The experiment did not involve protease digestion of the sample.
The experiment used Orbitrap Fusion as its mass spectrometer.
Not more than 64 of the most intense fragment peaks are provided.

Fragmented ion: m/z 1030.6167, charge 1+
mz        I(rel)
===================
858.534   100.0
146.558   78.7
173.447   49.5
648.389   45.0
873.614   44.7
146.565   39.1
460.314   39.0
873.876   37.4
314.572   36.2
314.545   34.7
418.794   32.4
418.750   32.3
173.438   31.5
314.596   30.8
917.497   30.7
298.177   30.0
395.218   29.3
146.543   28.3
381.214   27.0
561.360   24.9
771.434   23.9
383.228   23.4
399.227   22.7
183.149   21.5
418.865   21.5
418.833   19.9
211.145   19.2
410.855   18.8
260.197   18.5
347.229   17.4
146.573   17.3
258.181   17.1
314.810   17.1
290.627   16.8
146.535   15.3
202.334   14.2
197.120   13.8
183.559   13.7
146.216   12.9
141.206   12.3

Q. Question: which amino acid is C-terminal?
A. Lysine (K).

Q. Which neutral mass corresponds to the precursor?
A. In daltons, 1029.609, from (m/z − 1.00728) × 1.

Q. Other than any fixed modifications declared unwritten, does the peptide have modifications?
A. No.

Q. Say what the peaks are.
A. y2 260.20, y3 347.23, y4 460.31, y5 561.36, y6 648.39, y8 858.53, b4 383.23, b8 771.43, int. PLS 298.18, int. TPLS 399.23

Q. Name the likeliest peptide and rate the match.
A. ATPLSTLSLK
Reliability: 99%
Other candidates: none found